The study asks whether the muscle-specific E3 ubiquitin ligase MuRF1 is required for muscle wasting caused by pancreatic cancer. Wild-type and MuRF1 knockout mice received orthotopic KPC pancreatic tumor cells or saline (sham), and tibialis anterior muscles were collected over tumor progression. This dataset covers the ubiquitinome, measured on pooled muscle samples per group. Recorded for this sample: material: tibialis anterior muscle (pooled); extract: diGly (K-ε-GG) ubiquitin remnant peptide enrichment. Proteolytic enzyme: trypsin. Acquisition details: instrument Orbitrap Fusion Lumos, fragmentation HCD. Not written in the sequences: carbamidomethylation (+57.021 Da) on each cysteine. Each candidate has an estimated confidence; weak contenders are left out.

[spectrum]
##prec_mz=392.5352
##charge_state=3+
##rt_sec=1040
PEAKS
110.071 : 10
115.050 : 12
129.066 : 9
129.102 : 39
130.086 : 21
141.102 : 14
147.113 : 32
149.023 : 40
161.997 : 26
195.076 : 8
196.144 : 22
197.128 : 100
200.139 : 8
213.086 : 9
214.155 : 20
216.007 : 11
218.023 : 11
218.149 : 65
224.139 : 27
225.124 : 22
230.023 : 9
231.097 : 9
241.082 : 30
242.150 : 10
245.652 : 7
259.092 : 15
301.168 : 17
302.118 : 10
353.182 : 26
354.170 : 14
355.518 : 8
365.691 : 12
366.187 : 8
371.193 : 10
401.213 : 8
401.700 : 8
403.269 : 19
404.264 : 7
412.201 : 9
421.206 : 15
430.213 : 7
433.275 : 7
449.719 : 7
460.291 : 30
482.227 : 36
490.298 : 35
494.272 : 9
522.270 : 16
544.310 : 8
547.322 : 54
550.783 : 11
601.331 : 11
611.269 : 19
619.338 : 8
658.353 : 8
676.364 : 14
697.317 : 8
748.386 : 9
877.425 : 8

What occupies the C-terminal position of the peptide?
Lysine (K)

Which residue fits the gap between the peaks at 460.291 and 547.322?
Observed difference: 87.031. Matching residue: serine (S). Residue mass: 87.032.

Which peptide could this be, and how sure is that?
QLEEESK[GG]AK - 99%

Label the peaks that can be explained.
129.102 -> y_1-H2O, 130.086 -> y_1-NH3, 147.113 -> y_1, 200.139 -> y_2-H2O, 214.155 -> a_2, 218.149 -> y_2, 224.139 -> b_2-H2O, 225.124 -> b_2-NH3, 242.150 -> b_2, 353.182 -> b_3-H2O, 354.170 -> b_3-NH3, 371.193 -> b_3, 401.213 -> internal SK[GG]A, 460.291 -> y_3, 482.227 -> b_4-H2O, 547.322 -> y_4, 611.269 -> b_5-H2O, 658.353 -> y_5-H2O, 676.364 -> y_5